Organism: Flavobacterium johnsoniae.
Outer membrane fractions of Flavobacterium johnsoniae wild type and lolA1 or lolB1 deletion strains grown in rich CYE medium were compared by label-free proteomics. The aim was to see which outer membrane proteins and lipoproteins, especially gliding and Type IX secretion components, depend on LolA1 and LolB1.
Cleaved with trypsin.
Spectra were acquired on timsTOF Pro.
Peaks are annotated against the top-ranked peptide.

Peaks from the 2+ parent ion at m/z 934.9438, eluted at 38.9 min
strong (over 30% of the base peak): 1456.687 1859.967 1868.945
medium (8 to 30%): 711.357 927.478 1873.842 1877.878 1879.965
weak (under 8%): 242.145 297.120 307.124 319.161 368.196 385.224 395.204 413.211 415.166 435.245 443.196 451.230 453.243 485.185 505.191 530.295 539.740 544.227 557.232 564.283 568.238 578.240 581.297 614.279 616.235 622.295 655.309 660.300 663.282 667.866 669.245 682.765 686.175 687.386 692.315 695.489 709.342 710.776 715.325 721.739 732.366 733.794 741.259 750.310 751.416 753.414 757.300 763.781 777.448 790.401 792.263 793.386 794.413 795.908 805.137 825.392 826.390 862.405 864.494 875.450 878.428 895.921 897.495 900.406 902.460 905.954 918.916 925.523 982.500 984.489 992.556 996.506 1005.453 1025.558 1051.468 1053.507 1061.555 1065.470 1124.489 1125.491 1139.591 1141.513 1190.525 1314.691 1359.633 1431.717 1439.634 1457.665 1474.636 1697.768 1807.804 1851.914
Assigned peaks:
y3: 451.230
y5: 711.357
y6: 825.392
y8: 1125.491
y10: 1359.633
y11: 1456.687
b5: 413.211
b7: 581.297
y11-NH3: 1439.634
b5-H2O: 395.204
b7-NH3: 564.283
b11-NH3: 1141.513
Candidates, best first: {"VANGAPAYWNNPYFER": "45%"}
Observed mass: 1867.873 Da